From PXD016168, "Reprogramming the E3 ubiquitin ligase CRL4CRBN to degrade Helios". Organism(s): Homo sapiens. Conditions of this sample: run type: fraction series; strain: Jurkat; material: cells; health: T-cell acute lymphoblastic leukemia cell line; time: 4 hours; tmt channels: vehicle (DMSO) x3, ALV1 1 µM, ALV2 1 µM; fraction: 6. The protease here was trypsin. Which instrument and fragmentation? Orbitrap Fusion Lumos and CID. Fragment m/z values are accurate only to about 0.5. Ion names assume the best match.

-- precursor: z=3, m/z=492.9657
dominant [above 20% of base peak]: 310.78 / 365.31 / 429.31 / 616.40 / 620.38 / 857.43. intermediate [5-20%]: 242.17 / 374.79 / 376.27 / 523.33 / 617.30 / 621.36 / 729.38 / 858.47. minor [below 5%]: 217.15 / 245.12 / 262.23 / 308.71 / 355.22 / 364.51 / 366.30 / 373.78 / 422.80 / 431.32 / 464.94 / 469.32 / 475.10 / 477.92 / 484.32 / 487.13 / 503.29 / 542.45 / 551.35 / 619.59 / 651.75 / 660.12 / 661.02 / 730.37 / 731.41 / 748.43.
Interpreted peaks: 310.78 y3++; 365.31 b5++; 374.79 y4++; 376.27 y1; 429.31 b6++; 477.92 b7++; 523.33 y2; 542.45 b8-H2O++; 551.35 b8++; 616.40 b4; 617.30 b4 M+1; 620.38 y3; 621.36 y3 M+1; 729.38 b5; 730.37 b5 M+1; 731.41 y4-NH3; 748.43 y4; 857.43 b6; 858.47 b6 M+1
Peptide: [+229.1629]-DASLLQPFK[+229.1629]
Assignment confidence: 0.99
Could also be: nothing close
Mods: a TMT 6/10/11-plex tag on the N-terminus and a TMT 6/10/11-plex tag on K9
Precursor mass error: -0.1 ppm
Share of listed intensity explained: 91%
Bonds covered: 5 of 8
Species: Homo sapiens
Neutral mass: 1475.875 Da
Order not fixed by the main ion series: D1-L4